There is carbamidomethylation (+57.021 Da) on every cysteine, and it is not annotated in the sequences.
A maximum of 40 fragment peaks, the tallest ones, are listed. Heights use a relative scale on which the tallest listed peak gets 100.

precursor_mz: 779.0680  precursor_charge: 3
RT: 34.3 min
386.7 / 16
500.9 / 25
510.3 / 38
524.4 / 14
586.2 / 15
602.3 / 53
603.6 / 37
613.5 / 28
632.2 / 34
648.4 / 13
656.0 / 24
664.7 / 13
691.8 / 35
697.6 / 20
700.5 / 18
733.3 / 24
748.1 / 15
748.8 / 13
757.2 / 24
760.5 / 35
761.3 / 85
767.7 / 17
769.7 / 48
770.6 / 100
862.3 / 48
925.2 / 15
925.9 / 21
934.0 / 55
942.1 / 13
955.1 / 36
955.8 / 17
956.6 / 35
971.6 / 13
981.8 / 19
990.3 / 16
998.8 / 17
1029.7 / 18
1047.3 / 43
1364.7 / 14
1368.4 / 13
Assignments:
934.0 y17²⁺
862.3 b17²⁺
1047.3 y19²⁺
613.5 y5
697.6 b14²⁺
990.3 y18²⁺
First choice: NGAIIPMANPSNNVSEINPNLR
Est. probability: 90%
PTMs: none | Theoretical neutral mass: 2334.1750 Da | Intensity explained: 19% | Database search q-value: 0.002 | Protein: Glycoside hydrolase family 31 (Amuc_1008, B2UQU9) | Location: 670-691 | Species: Akkermansia muciniphila | Precursor neutral mass: 2334.182 Da | Residues the ladder does not order: N1-A3, P6-V14, S15-I17, N18-R22

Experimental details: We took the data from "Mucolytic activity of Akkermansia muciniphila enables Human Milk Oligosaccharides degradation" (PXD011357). organism=Akkermansia muciniphila ATCC BAA-835. Experimental condition: strain: Muc T (ATCC BAA-835); material: cells; genotype: wild type; medium: basal medium with 0.5% purified mucin; time: 15 h. For digestion, trypsin was used. Setup: LTQ Orbitrap, CID. Fragments were measured at unit resolution, so match them within 0.5 m/z.